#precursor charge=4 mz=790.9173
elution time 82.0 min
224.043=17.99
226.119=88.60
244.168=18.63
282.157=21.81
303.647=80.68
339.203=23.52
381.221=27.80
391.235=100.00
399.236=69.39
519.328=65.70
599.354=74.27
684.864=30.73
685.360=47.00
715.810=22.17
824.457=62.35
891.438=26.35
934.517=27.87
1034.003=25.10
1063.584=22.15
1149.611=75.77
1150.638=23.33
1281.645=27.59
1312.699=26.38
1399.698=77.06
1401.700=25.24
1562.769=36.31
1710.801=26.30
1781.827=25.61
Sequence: SIGNKVPQLSAGEVAFYSYSQNTTVKPFK
How sure: probable, 90%
Precursor mass error: +5.1 ppm | Intensity explained: 61% | Neutral mass: 3159.640 Da | Residues whose order the peaks leave open: S1-V6, P7-Q8, L9-F16, S20-V25, P27-K29
Labelled peaks: PQ internal 226.119, PQL internal 339.203, y3+ 391.235, GNKV internal 399.236, y4+ 519.328, b6+ 599.354, b8+ 824.457, y10+ 1149.611, y23++ 1281.645, y11+ 1312.699, y12+ 1399.698, y13+ 1562.769

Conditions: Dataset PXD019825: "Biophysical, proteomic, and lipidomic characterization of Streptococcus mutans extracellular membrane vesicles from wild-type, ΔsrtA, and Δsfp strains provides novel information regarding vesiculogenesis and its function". Organism of origin: Streptococcus mutans serotype C. Conditions of this sample: material: cytoplasmic membrane; medium: Terleckyj defined medium; genotype: srtA deletion. The protease here was trypsin. Instrument: Q Exactive HF.